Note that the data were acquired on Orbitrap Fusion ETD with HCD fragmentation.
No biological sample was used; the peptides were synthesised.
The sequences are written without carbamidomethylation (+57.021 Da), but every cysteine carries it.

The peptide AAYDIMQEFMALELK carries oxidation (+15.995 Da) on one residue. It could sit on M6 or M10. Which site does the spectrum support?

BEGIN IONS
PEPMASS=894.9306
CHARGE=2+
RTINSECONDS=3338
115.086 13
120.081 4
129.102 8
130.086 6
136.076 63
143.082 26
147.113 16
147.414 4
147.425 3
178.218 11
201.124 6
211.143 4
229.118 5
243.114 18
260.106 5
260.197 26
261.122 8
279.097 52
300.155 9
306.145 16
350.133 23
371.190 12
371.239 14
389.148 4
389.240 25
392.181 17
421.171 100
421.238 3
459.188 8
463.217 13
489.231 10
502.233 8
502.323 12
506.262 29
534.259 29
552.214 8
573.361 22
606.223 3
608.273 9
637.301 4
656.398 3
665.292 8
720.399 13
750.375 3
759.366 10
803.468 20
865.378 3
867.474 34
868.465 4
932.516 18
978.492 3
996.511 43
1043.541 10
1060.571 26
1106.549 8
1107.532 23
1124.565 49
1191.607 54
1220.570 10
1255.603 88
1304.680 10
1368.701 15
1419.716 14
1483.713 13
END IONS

The modification resides on M10; written in full, AAYDIMQEFM(ox)ALELK. Agreement with y7 at 867.474, y8 at 996.511 and y9 at 1124.565 is found for M10 but not for M6.

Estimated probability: 0.99
Ion assignments: 115.086 a2, 120.081 Imm-F, 129.102 y1-H2O, 130.086 y1-NH3, 136.076 Imm-Y, 143.082 b2, 147.113 y1, 201.124 internal-DI-CO, 229.118 internal-DI, 260.106 internal-MQ, 260.197 y2, 279.097 internal-YD, 306.145 b3, 350.133 internal-AYD, 389.148 internal-MQE, 389.240 y3, 392.181 internal-YDI, 421.171 b4, 463.217 internal-AYDI, 502.233 internal-IMQE, 502.323 y4, 506.262 a5, 534.259 b5, 552.214 internal-QEFM(ox), 573.361 y5, 637.301 a6, 656.398 y6-CH4SO, 665.292 b6, 720.399 y6, 803.468 y7-CH4SO, 867.474 y7, 868.465 y7 isotope, 932.516 y8-CH4SO, 978.492 y8-H2O, 996.511 y8, 1060.571 y9-CH4SO, 1106.549 y9-H2O, 1107.532 y9-NH3, 1124.565 y9, 1191.607 y10-CH4SO, 1255.603 y10, 1304.680 y11-CH4SO, 1368.701 y11, 1419.716 y12-CH4SO, 1483.713 y12